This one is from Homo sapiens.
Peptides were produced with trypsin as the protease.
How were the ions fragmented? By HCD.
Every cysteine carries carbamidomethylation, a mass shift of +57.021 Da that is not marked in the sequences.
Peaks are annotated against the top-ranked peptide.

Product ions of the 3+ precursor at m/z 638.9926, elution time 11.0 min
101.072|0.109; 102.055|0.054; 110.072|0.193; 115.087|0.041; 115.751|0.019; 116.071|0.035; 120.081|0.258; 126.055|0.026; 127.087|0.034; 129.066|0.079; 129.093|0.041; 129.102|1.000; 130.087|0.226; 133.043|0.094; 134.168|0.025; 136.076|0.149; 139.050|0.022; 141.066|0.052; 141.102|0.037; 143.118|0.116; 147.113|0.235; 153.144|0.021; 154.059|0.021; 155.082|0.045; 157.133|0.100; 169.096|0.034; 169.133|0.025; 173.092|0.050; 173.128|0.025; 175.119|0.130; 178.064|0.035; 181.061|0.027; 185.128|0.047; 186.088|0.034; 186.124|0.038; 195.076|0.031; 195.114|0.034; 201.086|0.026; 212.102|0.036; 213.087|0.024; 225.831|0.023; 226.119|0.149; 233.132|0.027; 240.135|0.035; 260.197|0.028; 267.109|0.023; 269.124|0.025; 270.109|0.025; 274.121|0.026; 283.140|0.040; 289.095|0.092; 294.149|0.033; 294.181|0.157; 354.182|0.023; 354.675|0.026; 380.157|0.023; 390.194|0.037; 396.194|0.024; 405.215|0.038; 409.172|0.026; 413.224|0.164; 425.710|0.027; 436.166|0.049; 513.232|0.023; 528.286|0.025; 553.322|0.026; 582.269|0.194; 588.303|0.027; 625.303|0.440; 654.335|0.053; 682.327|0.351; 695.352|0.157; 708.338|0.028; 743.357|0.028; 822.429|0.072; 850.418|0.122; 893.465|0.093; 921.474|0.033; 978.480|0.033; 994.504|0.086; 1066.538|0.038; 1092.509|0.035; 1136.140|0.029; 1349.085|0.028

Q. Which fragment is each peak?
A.
y_1 +K 147.113
y_2 +F 294.181
y_4 +CQ 582.269
y_5 +I 695.352
y_8 +GNK 994.504
b_3 +GGA 186.088
b_5 +AR 413.224
b_7 +PN[+0.9840] 625.303
b_8 +G 682.327
b_9(2+) +P 390.194
b_10 +A 850.418
b_10(2+) 425.710
b_12 +AG 978.480
b_13 +N 1092.509
y_1-H2O 129.102
y_1-NH3 130.087
y_3-NH3 405.215
y_14-NH3(2+) 743.357
b_5-NH3 396.194
a_8 654.335
GPA internal 226.119
PAA internal 240.135
PN[+0.9840]G internal 270.109
CQF internal 436.166
immonium Q 101.072
immonium F 120.081
immonium C(cam) 133.043

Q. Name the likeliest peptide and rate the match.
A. {"GGAARPN[+0.9840]GPAAGNKICQFK": "99%"}